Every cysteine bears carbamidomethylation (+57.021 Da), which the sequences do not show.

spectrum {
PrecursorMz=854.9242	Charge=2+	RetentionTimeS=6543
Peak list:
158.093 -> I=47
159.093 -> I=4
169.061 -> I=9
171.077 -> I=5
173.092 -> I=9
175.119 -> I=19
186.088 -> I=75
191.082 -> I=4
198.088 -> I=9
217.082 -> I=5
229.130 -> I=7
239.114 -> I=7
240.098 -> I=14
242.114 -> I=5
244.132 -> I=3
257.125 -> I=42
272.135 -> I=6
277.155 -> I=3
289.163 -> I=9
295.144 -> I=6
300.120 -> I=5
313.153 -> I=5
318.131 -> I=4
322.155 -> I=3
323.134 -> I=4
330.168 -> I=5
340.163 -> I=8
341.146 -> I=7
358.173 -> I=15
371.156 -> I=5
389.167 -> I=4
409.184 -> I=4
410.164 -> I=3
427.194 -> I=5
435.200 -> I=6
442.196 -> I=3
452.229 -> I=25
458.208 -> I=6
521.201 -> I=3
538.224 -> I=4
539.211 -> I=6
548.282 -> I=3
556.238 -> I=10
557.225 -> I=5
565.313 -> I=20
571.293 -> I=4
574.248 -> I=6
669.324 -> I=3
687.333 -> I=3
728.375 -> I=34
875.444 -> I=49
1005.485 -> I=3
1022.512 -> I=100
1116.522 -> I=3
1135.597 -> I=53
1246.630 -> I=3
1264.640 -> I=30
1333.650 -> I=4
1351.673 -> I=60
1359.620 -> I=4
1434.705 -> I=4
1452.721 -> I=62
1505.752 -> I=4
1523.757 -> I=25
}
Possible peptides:
  NAATSEIFFYIYNR (prob. 99%)
PTMs: none | Theoretical neutral mass: 1707.8257 Da | Mass error: +4.8 ppm | Cleavages seen: 12 of 13 | Protein: 30K protein 24 (101735775, H9B457) | Location: 190-203 | Taxon: Bombyx mori
Assigned peaks: 158.093 (a2), 169.061 (b2-NH3), 173.092 (int AT), 175.119 (y1), 186.088 (b2), 217.082 (int SE), 229.130 (a3), 239.114 (b3-H2O), 240.098 (b3-NH3), 244.132 (int AAT), 257.125 (b3), 272.135 (y2-NH3), 277.155 (int YI), 289.163 (y2), 295.144 (int FF), 300.120 (int TSE-H2O), 318.131 (int TSE), 330.168 (int SEI), 340.163 (b4-H2O), 341.146 (b4-NH3), 358.173 (b4), 389.167 (int ATSE), 427.194 (b5-H2O), 435.200 (y3-NH3), 452.229 (y3), 458.208 (int FFY), 548.282 (y4-NH3), 556.238 (b6-H2O), 557.225 (b6-NH3), 565.313 (y4), 571.293 (int IFFY), 574.248 (b6), 669.324 (b7-H2O), 687.333 (b7), 728.375 (y5), 875.444 (y6), 1005.485 (y7-NH3), 1022.512 (y7), 1135.597 (y8), 1246.630 (y9-H2O), 1264.640 (y9), 1333.650 (y10-H2O), 1351.673 (y10), 1434.705 (y11-H2O), 1452.721 (y11), 1505.752 (y12-H2O), 1523.757 (y12)

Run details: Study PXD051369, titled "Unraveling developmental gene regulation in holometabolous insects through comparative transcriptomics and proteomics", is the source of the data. Organism of origin: Bombyx mori. Experimental condition: material: whole animal; time: pupa, day 3 post-pupation; stage: pupa. The protease used was trypsin. For these measurements the instrument was Orbitrap Exploris 480 and fragmentation was done by HCD.